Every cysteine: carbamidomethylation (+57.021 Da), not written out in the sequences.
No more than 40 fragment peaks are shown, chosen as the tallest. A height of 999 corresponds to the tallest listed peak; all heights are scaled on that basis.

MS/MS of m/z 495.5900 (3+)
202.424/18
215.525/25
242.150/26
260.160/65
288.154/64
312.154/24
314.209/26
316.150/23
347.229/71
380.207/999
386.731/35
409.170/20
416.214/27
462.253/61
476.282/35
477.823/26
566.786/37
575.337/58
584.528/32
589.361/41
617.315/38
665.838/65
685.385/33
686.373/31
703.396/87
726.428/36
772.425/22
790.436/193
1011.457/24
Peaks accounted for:
476.282	y3
566.786	y8++
589.361	y4
617.315	y9++
665.838	y10++
726.428	y5
Possible identities:
1. GPPTYNEHITK(lac)R - weak

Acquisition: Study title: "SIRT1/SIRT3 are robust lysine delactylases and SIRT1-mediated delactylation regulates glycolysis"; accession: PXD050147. The sample comes from Homo sapiens. Conditions of this sample: strain: HepG2; material: cells; health: hepatoblastoma; genotype: SIRT1 knockout; extract: lysine lactylation peptide enrichment (pan anti-Kla). The peptides come from proteins digested with trypsin. Acquisition details: instrument Q Exactive HF, fragmentation HCD.